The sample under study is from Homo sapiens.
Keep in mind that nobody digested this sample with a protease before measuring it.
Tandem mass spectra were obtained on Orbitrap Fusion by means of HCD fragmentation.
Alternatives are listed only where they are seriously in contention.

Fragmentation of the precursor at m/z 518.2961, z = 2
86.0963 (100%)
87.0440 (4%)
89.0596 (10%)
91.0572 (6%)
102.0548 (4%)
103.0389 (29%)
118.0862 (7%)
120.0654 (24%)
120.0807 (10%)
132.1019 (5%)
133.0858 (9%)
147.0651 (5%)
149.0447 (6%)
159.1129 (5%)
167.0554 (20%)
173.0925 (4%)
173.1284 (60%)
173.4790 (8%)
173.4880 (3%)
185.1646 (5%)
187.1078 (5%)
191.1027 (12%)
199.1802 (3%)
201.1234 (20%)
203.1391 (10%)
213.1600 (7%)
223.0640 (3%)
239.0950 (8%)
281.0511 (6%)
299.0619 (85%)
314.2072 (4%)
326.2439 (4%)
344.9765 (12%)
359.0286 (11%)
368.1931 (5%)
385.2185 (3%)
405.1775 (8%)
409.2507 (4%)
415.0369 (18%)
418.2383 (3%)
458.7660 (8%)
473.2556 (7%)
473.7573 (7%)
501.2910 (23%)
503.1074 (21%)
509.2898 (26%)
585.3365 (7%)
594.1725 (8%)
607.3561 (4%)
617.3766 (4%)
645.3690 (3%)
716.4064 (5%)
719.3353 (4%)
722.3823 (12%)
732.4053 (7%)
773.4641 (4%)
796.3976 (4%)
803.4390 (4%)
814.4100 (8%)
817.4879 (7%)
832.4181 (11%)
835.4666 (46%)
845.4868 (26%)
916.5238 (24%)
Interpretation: SLLDRFLAT (high)
Elemental formula: C47H78N12O14; Backbone bonds with an ion: 7 of 8; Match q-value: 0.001; Source protein: Cyclin-I (CCNI, Q14094); Measured neutral mass: 1034.578 Da
Interpreted peaks:
86.0963  imm. L/I
102.0548  y1-18
120.0654  y1
120.0807  imm. F
173.0925  y2-18
173.1284  a2
191.1027  y2
201.1234  b2
314.2072  b3
385.2185  int. LDR
418.2383  y7^2+
458.7660  b8^2+
509.2898  p-18^2+
585.3365  b5
607.3561  y5
722.3823  y6
732.4053  b6
817.4879  a7
835.4666  y7
845.4868  b7
916.5238  b8